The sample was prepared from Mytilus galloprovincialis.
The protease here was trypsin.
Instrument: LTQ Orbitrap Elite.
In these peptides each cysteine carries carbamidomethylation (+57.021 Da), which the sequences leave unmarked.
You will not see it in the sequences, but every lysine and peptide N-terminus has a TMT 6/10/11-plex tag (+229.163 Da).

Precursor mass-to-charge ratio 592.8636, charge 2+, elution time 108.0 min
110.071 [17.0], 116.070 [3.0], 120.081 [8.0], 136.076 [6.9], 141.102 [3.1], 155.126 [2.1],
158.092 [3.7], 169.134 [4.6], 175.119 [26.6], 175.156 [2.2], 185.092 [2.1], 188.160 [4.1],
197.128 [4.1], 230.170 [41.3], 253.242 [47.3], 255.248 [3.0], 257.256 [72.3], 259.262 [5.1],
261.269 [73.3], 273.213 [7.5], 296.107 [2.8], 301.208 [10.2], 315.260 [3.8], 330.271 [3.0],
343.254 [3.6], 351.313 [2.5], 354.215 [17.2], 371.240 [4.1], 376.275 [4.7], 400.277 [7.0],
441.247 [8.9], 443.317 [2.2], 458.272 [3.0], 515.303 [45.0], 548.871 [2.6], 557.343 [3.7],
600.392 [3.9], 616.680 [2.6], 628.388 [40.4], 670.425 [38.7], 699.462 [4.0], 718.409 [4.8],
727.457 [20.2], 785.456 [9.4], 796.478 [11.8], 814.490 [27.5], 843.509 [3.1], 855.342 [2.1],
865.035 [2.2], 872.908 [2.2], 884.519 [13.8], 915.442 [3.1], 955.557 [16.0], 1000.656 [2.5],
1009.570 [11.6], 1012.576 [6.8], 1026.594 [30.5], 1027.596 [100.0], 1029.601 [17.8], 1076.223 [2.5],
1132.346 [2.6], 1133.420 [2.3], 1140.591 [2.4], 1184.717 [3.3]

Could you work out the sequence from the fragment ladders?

The precursor, m/z 592.8636 with charge state 2+, has neutral mass 1183.713 Da.

y series, C-terminal end first, starting from the mass of water plus a proton (19.018):
y1 175.119: +156.101 = R
y3 371.240: +196.121 = maybe P + V; order not shown
y4 458.272: +87.032 = S
y5 557.343: +99.071 = V
y6 670.425: +113.082 = L/I
y7 785.456: +115.031 = D
y8 884.519: +99.063 = V
The gap from the last y ion to the whole peptide (MH+) is 300.20, which corresponds to A with the terminal +229.16

Start at 1.007 (a proton) and follow the b series from the N-terminus:
b1 301.208: +300.201 = A with the terminal +229.16
b2 400.277: +99.069 = V
b3 515.303: +115.026 = D
b4 628.388: +113.085 = L/I
b5 727.457: +99.069 = V
b6 814.490: +87.033 = S
Taking water and the last b ion from MH+ leaves 352.22 = a gap, not read here

Together the steps give AVDLVS(196.121 Da)R, with each open stretch written as its mass. L = Leu or Ile.

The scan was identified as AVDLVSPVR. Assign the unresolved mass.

PV weighs 196.121, for the gap of 196.121.
The whole peptide comes to 1183.713 Da, against 1183.713 measured.

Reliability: 0.99
Fragment assignments: y1-NH3+ = 158.092; y1+ = 175.119; whole tag = 230.170; a1+ = 273.213; b1+ = 301.208; y3-NH3+ = 354.215; y3+ = 371.240; b2+ = 400.277; y4-NH3+ = 441.247; y4+ = 458.272; b3+ = 515.303; y5+ = 557.343; a4+ = 600.392; b4+ = 628.388; y6+ = 670.425; a5+ = 699.462; b5+ = 727.457; y7+ = 785.456; b6-H2O+ = 796.478; b6+ = 814.490; y8+ = 884.519; p+ = 1184.717